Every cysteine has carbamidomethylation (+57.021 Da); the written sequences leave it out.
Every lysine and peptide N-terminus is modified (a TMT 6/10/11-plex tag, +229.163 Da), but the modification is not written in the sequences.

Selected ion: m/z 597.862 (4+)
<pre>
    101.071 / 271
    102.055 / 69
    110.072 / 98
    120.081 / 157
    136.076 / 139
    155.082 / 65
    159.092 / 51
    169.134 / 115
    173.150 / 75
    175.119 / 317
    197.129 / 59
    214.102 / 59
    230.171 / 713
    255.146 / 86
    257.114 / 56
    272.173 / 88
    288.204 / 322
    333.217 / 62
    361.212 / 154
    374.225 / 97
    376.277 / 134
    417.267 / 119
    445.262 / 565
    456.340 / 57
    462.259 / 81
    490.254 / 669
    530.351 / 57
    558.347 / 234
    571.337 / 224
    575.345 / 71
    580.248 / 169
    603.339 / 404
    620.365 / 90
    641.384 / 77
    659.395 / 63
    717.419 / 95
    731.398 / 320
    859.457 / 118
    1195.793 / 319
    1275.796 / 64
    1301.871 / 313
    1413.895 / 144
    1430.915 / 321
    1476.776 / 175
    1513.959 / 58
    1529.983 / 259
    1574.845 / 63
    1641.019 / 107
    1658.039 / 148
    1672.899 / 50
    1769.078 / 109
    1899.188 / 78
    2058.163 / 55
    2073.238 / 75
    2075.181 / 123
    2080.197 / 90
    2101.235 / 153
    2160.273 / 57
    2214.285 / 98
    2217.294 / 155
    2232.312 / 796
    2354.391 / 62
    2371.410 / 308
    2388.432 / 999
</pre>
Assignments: 101.07 = immonium Q; 102.06 = immonium E; 175.12 = y1; 230.17 = whole tag; 288.20 = y2; 333.22 = a1; 361.21 = b1; 462.26 = a2; 490.25 = b2; 575.35 = a3; 603.34 = b3; 731.40 = b4; 859.46 = b5; 1301.87 = y7; 1413.90 = y8-NH3; 1430.92 = y8; 1529.98 = y9; 1641.02 = y10-NH3; 1658.04 = y10; 1769.08 = y11-NH3; 1899.19 = y12; 2073.24 = a12; 2101.24 = b12; 2388.43 = prec
Proposed peptide: MELQQVEGLKKELR 99%
Monoisotopic mass: 2387.4179 Da; Bond coverage: 9 of 13; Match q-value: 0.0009; From protein: RUN and FYVE domain-containing protein 1 (RUFY1, Q96T51); Residues the ladder does not order: G8-E12

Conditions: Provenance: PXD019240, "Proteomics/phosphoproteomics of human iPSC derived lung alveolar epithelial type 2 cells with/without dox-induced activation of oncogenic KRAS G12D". The analysed material came from Homo sapiens. Conditions of this sample: strain: iPSC line with NKX2-1 GFP and SFTPC tdTomato reporters; material: iPSC-derived alveolar epithelial type 2 cells; genotype: doxycycline-inducible KRAS G12D in AAVS1; extract: whole proteome; tmt mix: doxycycline vs vehicle. Proteins were subjected to digestion with trypsin. Instrument of acquisition: Q Exactive HF-X. The peak lists were processed by MaxQuant, which moves fragments of known charge to their 1+ m/z.